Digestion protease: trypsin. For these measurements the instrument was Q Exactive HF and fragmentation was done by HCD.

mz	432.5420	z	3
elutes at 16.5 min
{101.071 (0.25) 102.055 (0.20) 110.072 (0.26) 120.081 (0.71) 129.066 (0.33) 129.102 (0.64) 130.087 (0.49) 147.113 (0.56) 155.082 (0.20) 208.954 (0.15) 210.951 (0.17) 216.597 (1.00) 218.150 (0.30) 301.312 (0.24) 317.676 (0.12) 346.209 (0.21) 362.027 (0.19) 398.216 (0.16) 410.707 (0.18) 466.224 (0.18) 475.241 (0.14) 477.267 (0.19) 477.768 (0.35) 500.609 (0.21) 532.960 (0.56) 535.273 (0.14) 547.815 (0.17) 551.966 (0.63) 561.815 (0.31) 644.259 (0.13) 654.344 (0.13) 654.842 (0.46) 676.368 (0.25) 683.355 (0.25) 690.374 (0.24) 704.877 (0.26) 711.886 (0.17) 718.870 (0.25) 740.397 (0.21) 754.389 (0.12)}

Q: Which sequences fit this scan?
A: QAFEADVHHNK
Probability correct: 99%
Alternative assignments: -

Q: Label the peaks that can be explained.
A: {"a_1+": 101.071, "immonium E": 102.055, "immonium H": 110.072, "immonium F": 120.081, "y_1-H2O+": 129.102, "y_1-NH3+": 130.087, "y_1+": 147.113, "y_5++": 317.676, "y_3+": 398.216, "y_7++": 410.707, "y_8-H2O++": 466.224, "y_4+": 535.273, "b_6-H2O+": 644.259}

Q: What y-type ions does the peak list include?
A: y1, y3, y4, y5 and y7.

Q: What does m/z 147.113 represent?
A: The m/z 147.113 peak is y_1+, meaning the last residue (K), charge 1+.

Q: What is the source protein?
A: MAGUK p55 subfamily member 3 (Mpp3, O88910), residues 440 to 450.